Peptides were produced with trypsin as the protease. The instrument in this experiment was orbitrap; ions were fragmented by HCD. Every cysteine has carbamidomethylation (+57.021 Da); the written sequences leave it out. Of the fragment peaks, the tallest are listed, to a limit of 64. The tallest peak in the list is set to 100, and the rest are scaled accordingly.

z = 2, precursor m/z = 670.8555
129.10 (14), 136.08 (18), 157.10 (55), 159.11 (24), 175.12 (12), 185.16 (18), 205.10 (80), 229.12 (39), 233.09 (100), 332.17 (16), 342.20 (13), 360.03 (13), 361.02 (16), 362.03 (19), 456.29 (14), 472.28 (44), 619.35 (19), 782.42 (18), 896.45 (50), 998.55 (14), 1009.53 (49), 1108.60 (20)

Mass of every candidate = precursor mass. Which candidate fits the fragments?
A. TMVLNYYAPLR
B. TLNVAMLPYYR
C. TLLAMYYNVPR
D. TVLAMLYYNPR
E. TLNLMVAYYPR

A = TMVLNYYAPLR. Count of matched b and y ions: 9 for A, 1 for B, 1 for C, 1 for D and 1 for E.

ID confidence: almost certain, 99%
Peak identities: 175.12 = y1 | 456.29 = y4 | 619.35 = y5 | 782.42 = y6 | 896.45 = y7 | 1009.53 = y8 | 1108.60 = y9 | 233.09 = b2 | 332.17 = b3 | 205.10 = a2 | 136.08 = Imm-Y